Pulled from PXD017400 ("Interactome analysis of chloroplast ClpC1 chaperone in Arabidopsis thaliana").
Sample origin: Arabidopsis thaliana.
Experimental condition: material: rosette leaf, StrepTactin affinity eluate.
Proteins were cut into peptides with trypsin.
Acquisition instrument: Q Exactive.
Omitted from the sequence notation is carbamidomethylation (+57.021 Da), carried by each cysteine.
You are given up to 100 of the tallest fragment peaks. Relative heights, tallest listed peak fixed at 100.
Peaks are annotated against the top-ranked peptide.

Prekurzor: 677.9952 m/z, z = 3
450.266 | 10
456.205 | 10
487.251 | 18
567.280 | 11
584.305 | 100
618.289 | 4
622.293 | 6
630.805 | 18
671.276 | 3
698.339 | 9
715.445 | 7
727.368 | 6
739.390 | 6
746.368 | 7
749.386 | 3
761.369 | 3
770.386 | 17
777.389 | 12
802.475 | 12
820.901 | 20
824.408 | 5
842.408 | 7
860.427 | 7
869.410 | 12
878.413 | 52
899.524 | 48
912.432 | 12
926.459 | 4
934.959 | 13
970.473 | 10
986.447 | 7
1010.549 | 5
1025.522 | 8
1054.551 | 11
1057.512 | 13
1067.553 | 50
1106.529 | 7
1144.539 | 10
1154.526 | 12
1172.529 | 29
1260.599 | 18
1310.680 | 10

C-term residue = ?
Lysine, symbol K.

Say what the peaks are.
487.251 (y4) | 584.305 (y5) | 770.386 (y6) | 1067.553 (y9) | 1310.680 (y11) | 777.389 (y14++) | 820.901 (y15++) | 878.413 (y16++) | 934.959 (y17++) | 567.280 (y5-NH3) | 869.410 (y16-H2O++)

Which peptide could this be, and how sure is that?
YLDSGADDKPSLWPPENK
Assignment confidence: 99%

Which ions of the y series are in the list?
y4, y5, y6, y9, y11, y14, y15, y16 and y17.